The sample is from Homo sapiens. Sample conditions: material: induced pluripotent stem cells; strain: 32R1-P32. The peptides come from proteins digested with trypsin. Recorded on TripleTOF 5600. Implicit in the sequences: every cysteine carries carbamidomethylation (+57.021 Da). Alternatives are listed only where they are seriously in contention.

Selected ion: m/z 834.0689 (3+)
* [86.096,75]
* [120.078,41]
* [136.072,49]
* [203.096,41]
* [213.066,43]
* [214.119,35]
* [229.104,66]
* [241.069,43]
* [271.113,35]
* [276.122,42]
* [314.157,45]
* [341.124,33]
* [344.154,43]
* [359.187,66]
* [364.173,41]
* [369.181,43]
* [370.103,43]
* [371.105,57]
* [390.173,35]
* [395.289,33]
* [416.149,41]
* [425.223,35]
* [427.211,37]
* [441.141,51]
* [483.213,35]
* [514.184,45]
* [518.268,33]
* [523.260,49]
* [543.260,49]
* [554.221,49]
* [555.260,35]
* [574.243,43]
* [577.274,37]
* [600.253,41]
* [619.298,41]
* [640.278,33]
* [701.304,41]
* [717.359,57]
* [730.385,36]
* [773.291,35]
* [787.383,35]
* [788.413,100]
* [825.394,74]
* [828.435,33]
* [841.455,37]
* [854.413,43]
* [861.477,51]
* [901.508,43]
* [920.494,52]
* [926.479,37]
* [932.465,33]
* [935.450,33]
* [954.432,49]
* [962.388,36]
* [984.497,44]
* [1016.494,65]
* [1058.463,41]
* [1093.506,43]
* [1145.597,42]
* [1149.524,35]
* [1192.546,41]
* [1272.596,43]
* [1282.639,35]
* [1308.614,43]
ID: SSTLFNNESLVYEDIANDDLLK (0.90)
Formula: C109H170N26O41
Precursor mass error: -6.7 ppm
Matched intensity: 17%
Bond coverage: 6 of 21
From protein: ATPase family AAA domain-containing protein 5 (ATAD5, Q96QE3)
Protein's organism: Homo sapiens
Order not fixed by the main ion series: S1-T3, L4-L10, Y12-D14, N17-K22
Fragment matches: 86.10 Imm-L/I, 120.08 Imm-F, 276.12 b3+, 359.19 y6++, 518.27 b5-H2O+, 788.41 y7+, 901.51 y8+, 1093.51 b10+, 1308.61 y11+